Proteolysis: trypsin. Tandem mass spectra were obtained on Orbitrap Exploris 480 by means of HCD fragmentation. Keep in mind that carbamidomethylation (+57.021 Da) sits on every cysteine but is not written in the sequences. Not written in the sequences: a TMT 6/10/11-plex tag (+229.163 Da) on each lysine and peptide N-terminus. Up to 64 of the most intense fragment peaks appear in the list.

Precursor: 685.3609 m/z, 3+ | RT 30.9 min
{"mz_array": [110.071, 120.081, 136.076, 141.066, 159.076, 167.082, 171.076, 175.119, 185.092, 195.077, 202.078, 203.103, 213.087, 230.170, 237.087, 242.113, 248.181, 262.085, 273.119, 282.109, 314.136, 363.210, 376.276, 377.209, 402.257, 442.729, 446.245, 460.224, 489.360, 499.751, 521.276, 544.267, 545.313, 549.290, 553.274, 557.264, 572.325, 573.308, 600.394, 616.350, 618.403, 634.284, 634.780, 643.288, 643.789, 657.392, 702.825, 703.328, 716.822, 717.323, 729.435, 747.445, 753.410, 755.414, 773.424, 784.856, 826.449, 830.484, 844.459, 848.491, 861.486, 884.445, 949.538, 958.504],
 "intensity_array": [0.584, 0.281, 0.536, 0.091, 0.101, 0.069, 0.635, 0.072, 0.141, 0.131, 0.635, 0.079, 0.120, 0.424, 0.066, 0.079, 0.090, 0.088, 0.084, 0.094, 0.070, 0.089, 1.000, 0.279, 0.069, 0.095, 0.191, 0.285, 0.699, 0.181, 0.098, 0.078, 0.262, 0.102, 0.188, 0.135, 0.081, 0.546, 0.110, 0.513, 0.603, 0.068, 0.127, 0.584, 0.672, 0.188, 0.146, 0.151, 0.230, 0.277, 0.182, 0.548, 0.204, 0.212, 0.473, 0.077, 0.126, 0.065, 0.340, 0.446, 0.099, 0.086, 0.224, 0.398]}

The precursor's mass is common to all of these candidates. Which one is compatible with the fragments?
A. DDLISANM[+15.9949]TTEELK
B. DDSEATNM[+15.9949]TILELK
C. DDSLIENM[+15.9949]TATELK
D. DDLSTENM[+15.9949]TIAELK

DDLISANM[+15.9949]TTEELK, labeled A.

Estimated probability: 99%
Identified fragments: 141.066 (int SA-H2O), 159.076 (int SA), 185.092 (int TT-H2O), 203.103 (int TT), 230.170 (tag ion), 262.085 (int NM[+15.9949]), 273.119 (int SAN), 376.276 (y1+), 460.224 (b2+), 489.360 (y2+), 545.313 (a3+), 573.308 (b3+), 600.394 (y3-H2O+), 618.403 (y3+), 729.435 (y4-H2O+), 747.445 (y4+), 755.414 (b5-H2O+), 773.424 (b5+), 826.449 (b6-H2O+), 830.484 (y5-H2O+), 844.459 (b6+), 848.491 (y5+), 949.538 (y6+), 958.504 (b7+)